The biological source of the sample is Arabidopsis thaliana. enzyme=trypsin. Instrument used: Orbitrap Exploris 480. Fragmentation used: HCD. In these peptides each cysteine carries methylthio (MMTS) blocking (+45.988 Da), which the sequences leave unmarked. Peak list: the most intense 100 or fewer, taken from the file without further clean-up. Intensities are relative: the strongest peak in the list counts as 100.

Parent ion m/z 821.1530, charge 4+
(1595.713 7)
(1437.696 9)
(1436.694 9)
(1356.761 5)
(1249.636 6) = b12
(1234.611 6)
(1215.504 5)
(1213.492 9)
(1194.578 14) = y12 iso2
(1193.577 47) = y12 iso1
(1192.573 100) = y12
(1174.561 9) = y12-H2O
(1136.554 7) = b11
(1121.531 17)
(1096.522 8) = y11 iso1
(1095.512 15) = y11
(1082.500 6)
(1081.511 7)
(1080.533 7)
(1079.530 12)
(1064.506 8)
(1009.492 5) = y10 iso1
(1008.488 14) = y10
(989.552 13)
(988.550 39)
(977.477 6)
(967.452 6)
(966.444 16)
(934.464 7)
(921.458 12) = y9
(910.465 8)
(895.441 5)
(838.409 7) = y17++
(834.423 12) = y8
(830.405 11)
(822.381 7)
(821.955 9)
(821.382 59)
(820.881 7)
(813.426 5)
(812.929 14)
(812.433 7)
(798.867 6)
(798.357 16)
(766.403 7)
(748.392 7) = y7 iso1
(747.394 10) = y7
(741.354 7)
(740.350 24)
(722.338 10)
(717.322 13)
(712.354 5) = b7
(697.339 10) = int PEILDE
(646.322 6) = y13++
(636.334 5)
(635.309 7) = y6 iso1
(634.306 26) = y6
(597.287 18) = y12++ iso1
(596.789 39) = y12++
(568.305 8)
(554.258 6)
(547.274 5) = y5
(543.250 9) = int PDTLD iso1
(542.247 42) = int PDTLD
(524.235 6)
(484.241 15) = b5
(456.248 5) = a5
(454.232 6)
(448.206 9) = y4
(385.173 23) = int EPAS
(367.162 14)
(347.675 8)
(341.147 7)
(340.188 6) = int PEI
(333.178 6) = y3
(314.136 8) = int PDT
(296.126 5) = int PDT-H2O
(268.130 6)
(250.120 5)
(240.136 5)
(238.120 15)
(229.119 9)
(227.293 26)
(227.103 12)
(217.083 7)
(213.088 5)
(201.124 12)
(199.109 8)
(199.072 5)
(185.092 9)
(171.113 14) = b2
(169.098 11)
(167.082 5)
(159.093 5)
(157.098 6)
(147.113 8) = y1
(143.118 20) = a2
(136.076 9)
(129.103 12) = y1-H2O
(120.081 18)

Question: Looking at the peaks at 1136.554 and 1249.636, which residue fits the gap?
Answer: Measured gap 113.082 versus residue mass 113.084: a match to leucine or isoleucine (L/I).

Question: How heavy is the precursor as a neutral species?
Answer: Mass (neutral) 3280.583 Da, computed as (m/z − 1.00728) × 4.

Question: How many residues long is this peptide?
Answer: Residues: 32.

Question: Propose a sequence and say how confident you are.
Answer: {"AVPDTLDPTPEILDEPASEVPSSSSISVDADK": 0.99}

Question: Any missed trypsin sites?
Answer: None present.